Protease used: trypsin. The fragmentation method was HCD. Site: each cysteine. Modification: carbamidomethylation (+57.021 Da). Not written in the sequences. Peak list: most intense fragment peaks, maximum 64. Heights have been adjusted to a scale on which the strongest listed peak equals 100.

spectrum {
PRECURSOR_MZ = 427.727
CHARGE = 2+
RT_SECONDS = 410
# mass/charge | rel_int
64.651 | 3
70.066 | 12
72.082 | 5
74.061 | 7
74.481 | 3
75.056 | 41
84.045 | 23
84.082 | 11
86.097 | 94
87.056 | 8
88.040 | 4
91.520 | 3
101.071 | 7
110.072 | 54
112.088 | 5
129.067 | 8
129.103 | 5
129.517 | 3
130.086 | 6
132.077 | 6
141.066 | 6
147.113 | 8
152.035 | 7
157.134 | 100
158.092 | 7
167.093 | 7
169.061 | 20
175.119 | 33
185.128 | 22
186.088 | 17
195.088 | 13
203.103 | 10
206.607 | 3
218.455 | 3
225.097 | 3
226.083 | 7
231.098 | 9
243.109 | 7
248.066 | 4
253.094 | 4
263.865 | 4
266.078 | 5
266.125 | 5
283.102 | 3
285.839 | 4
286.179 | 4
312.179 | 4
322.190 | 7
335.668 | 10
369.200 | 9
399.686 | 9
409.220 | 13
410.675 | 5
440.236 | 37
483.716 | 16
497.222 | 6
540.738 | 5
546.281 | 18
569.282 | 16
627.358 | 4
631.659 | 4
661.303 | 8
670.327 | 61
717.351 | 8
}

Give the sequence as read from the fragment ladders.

In neutral form, the 2+ precursor at m/z 427.727 has a mass of 853.439 Da.

Reading from the C-terminal end, the y series starts at water plus a proton (19.018):
y1 175.119: +156.101 = R
y2 312.179: +137.060 = H
y3 369.200: +57.021 = G
y4 440.236: +71.036 = A
y5 569.282: +129.046 = E
y6 670.327: +101.045 = T
Taking the last y ion from MH+ leaves 184.12 = possibly A + L/I (order not shown)

Series: b; read from: N-terminus; start: a proton (1.007):
b2 185.128: +184.121 = possibly A + L/I (order not shown)
b3 286.179: +101.051 = T

Together the steps give [184.121]TEAGHR, with each open stretch written as its mass.

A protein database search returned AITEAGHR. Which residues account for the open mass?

AI weighs 184.121, for the gap of 184.121.
Total: 853.441 Da calculated, 853.439 Da from the precursor.

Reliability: near certain, 99%
Marked peaks:
immonium T	74.061
immonium E-H2O	84.045
immonium L/I	86.097
int AG-CO	101.071
immonium H	110.072
immonium R-NH3	112.088
int AG	129.067
a2	157.134
y1-NH3	158.092
int GH-CO	167.093
y1	175.119
b2	185.128
int GH	195.088
int TE-CO	203.103
int TE	231.098
int AGH	266.125
b3	286.179
y2	312.179
y6²⁺	335.668
y3	369.200
y4	440.236
y5	569.282
y6	670.327